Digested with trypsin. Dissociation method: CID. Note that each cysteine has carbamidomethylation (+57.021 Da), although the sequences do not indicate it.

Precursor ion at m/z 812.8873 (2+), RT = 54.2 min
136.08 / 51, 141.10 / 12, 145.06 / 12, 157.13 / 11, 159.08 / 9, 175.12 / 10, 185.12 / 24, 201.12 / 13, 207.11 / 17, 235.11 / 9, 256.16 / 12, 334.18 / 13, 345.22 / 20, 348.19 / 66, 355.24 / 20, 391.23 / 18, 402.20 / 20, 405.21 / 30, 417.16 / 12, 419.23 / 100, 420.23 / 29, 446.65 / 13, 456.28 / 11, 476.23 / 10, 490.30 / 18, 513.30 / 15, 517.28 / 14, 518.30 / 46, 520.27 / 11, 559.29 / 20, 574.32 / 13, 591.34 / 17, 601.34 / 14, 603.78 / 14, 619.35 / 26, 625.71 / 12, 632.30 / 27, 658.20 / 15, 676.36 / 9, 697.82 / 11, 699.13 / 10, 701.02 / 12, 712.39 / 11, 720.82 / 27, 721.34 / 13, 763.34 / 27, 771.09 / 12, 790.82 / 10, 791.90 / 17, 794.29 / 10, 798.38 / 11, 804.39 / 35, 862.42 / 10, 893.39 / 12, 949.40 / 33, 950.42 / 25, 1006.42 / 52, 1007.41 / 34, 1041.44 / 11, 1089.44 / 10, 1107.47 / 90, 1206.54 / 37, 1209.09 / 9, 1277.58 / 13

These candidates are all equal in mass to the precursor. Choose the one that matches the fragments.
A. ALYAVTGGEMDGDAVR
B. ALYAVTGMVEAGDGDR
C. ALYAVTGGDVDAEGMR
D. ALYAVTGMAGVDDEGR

The answer is A.

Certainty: 99%
Matched peaks:
y1: 175.12
y3: 345.22
y5: 517.28
y6: 632.30
y7: 763.34
y9: 949.40
y10: 1006.42
y11: 1107.47
y12: 1206.54
y12²⁺: 603.78
y13: 1277.58
y14²⁺: 720.82
b3: 348.19
b4: 419.23
b5: 518.30
b6: 619.35
b7: 676.36
b9: 862.42
y11-H2O: 1089.44
a4: 391.23
a5: 490.30
int(TG): 159.08
int(YA-CO): 207.11
int(YA): 235.11
int(YAV): 334.18
immonium Y: 136.08